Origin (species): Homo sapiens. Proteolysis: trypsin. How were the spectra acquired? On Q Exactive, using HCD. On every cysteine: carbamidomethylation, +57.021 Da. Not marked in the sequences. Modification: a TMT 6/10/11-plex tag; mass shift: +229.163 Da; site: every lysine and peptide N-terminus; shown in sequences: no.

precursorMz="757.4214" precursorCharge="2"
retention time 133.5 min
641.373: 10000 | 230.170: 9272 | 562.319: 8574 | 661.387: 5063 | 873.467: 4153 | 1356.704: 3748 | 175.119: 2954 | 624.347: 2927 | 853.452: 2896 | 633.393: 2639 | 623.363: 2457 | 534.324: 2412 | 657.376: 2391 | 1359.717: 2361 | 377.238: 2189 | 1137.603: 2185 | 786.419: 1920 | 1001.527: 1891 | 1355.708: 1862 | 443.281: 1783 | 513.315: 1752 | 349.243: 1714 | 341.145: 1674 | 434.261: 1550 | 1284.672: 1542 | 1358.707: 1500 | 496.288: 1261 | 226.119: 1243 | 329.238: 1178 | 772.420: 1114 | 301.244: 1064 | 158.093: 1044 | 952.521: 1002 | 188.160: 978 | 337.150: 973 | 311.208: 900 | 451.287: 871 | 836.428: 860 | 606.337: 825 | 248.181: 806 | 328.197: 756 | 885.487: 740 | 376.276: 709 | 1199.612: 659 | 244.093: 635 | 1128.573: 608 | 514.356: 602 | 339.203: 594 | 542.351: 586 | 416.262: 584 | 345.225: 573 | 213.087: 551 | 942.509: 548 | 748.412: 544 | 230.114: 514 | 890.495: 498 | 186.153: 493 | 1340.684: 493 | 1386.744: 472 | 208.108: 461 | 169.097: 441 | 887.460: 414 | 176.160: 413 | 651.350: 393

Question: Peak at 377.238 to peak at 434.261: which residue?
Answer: A residue mass of 57.021, that of glycine (G), matches the observed gap of 57.023.

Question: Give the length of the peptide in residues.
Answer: The peptide is 12 residues long.

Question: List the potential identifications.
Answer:
#1 FGQVPDQPAGLR (99%)

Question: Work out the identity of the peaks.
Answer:
  175.12 y1 +R
  345.23 y3 +GL
  416.26 y4 +A
  513.32 y5 +P
  641.37 y6 +Q
  853.45 y8 +PD
  952.52 y9 +V
  1137.60 y11 +GQ
  377.24 b1 +F
  434.26 b2 +G
  562.32 b3 +Q
  661.39 b4 +V
  873.47 b6 +PD
  1001.53 b7 +Q
  158.09 y1-NH3
  328.20 y3-NH3
  496.29 y5-NH3
  624.35 y6-NH3
  836.43 y8-NH3
  349.24 a1
  534.32 a3
  633.39 a4
  748.41 parent-H2O++
  169.10 internal PA
  213.09 internal PD
  226.12 internal QP
  244.09 internal DQ
  339.20 internal PAGL
  341.15 internal PDQ
  230.17 cleaved tag